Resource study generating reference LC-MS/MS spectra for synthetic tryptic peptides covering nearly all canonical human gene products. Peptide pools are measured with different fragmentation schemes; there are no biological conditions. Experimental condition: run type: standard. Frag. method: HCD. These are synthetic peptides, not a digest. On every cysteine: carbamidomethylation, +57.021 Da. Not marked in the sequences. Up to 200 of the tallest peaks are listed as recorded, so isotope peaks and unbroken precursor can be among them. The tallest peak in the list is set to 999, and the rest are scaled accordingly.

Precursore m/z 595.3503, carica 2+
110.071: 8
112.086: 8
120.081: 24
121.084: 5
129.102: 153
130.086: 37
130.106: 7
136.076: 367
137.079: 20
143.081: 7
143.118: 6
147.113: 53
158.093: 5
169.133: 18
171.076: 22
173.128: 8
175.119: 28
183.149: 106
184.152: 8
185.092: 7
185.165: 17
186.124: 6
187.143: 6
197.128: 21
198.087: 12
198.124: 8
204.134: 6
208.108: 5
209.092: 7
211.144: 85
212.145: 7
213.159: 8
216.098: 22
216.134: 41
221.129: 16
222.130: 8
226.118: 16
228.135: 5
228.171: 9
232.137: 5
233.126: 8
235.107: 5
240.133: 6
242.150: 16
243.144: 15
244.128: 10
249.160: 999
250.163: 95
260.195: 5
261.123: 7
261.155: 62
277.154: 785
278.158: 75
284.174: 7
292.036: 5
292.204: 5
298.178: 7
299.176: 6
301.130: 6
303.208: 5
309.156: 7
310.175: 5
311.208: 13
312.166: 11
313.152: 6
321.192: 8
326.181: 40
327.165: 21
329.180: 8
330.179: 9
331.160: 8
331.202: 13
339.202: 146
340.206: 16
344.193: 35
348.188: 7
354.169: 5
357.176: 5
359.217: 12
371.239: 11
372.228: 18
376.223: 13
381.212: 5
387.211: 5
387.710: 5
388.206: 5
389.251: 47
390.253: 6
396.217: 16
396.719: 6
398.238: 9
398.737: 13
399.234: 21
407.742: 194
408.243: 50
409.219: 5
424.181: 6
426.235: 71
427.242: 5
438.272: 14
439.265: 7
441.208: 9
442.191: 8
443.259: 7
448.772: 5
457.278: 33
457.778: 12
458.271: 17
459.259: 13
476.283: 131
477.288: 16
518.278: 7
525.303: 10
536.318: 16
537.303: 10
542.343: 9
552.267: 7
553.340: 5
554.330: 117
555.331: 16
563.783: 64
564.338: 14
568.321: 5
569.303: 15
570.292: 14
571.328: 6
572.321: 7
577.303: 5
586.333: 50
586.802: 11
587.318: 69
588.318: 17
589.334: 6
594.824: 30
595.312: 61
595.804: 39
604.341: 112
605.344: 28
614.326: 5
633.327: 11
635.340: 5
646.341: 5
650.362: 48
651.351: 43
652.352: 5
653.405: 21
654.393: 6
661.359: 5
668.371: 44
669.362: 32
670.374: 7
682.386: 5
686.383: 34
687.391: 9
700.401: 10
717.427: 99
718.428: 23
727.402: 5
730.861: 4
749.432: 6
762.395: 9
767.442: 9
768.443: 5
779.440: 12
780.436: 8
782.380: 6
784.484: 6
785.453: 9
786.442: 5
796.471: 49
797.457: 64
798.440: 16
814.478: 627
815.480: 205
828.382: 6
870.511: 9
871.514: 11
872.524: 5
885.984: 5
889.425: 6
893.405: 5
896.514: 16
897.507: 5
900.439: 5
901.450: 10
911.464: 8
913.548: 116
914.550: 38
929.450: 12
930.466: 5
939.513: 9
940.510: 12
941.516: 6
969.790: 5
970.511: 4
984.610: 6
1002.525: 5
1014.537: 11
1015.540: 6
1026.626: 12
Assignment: YLVPLQSKNK (99%)
Calculated mass: 1188.6867 Da
Error: -0.5 ppm
Cleavages seen: 9 of 9
Precursor neutral mass: 1188.686 Da
Order not shown by the fragments: none
Explained peaks: 129.10 y1-H2O, 130.09 y1-NH3, 130.11 y1-H2O 13C, 136.08 Y immonium, 137.08 Y immonium 13C, 147.11 y1, 169.13 internal-VP-CO, 183.15 internal-PL-CO, 184.15 internal-PL-CO 13C, 185.17 internal-LV-CO, 197.13 internal-VP, 198.09 internal-QS-H2O, 198.12 internal-SK-H2O, 211.14 internal-PL, 212.15 internal-PL 13C, 213.16 internal-LV, 216.10 internal-QS, 216.13 internal-SK, 242.15 internal-LQ, 243.14 y2-H2O, 244.13 y2-NH3, 249.16 a2, 250.16 a2 13C, 261.16 y2, 277.15 b2, 278.16 b2 13C, 312.17 internal-SKN-H2O, 326.18 internal-QSK-H2O, 329.18 internal-LQS, 330.18 internal-SKN, 339.20 internal-PLQ, 340.21 internal-PLQ 13C, 344.19 internal-QSK, 359.22 y6^2, 371.24 y3-H2O, 372.23 y3-NH3, 376.22 b3, 389.25 y3, 390.25 y3 13C, 398.74 y7-H2O^2, 399.23 y7-NH3^2, 407.74 y7^2, 408.24 y7^2 13C, 426.24 internal-PLQS, 427.24 internal-PLQS 13C, 438.27 internal-VPLQ, 457.28 y8^2, 457.78 y8^2 13C, 458.27 y4-H2O, 459.26 y4-NH3, 476.28 y4, 477.29 y4 13C, 554.33 internal-PLQSK, 555.33 internal-PLQSK 13C, 586.33 y5-H2O, 587.32 y5-NH3, 588.32 y5-NH3 13C, 604.34 y5, 605.34 y5 13C, 668.37 internal-PLQSKN, 700.40 y6-NH3, 717.43 y6, 718.43 y6 13C, 796.47 y7-H2O, 797.46 y7-NH3, 814.48 y7, 815.48 y7 13C, 896.51 y8-NH3, 913.55 y8, 914.55 y8 13C, 1026.63 y9